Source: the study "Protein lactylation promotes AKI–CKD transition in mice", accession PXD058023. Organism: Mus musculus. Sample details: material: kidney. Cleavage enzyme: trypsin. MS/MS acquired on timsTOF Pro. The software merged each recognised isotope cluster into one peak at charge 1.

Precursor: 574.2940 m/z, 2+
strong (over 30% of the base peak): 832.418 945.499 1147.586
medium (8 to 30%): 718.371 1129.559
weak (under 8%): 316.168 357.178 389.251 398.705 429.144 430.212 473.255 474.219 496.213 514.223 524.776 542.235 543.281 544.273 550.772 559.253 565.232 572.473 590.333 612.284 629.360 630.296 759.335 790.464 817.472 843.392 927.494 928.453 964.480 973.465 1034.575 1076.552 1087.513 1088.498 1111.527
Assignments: 389.251 = y2 | 718.371 = y5 | 832.418 = y6 | 945.499 = y7 | 473.255 = y7(2+) | 1076.552 = y8 | 316.168 = b3 | 430.212 = b4 | 559.253 = b5 | 630.296 = b6 | 759.335 = b7 | 973.465 = b8 | 927.494 = y7-H2O | 542.235 = b5-NH3 | 612.284 = b6-H2O | 1147.586 = parent | 357.178 = internal LNE
Peptide call: AMLNEAEK[hydroxyisobutyryl]R
Confidence in the match: 0.90
Modifications: hydroxyisobutyrylation on K8
Calculated monoisotopic mass: 1146.5703 Da
Precursor error: +2.7 ppm
Bonds covered: 8 of 8
Organism: Mus musculus
Precursor neutral mass: 1146.573 Da